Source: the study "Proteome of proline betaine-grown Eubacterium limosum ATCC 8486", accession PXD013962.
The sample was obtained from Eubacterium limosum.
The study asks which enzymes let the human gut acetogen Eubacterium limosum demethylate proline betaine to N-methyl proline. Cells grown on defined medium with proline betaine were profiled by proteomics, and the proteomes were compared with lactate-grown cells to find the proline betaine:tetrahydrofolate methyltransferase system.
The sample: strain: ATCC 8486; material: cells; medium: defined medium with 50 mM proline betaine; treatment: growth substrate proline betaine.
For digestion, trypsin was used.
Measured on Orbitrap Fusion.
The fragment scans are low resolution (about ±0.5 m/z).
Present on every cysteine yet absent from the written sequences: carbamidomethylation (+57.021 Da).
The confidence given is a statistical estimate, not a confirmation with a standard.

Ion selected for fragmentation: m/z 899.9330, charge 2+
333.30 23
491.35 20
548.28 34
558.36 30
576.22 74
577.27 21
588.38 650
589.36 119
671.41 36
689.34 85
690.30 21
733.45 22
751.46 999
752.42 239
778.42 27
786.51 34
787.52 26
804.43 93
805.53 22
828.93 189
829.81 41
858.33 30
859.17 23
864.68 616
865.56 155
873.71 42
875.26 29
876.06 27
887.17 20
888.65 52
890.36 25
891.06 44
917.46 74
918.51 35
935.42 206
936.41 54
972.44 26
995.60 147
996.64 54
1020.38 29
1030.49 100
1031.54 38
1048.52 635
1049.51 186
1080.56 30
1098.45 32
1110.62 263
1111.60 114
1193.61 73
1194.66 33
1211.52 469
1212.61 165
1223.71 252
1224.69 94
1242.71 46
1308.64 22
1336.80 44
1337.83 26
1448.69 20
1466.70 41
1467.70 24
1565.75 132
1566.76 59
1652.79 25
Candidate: MSDEILDMIYPSAVSK
Assignment confidence: 0.99
Modified residues: none | Monoisotopic mass: 1797.8529 Da | Precursor mass error: -0.8 ppm | Explained intensity: 90% | Bonds covered: 11 of 15 | Measured neutral mass: 1797.851 Da
What each peak is:
y7: 751.46
y6: 588.38
b9: 1048.52
y8: 864.68
b10: 1211.52
y10: 1110.62
y11: 1223.71
y7 M+1: 752.42
b8: 935.42
b9 M+1: 1049.51
b10 M+1: 1212.61
y8 M+1: 865.56
y9: 995.60
b14: 1565.75
y6 M+1: 589.36
y10 M+1: 1111.60
b9-H2O: 1030.49
y11 M+1: 1224.69
b7: 804.43
b6: 689.34
b5: 576.22
b8-H2O: 917.46
b10-H2O: 1193.61
b14 M+1: 1566.76
y9 M+1: 996.64
b8 M+1: 936.41
precursor-H2O 2+: 891.06
y12: 1336.80
b13: 1466.70
b6-H2O: 671.41
b8-H2O M+1: 918.51
a5: 548.28
b7-H2O: 786.51
b10-H2O M+1: 1194.66
b5-H2O: 558.36
y12 M+1: 1337.83
b15: 1652.79
b13 M+1: 1467.70
y3: 333.30
b11: 1308.64
b7 M+1: 805.53
b6 M+1: 690.30
b5 M+1: 577.27
y5: 491.35
b13-H2O: 1448.69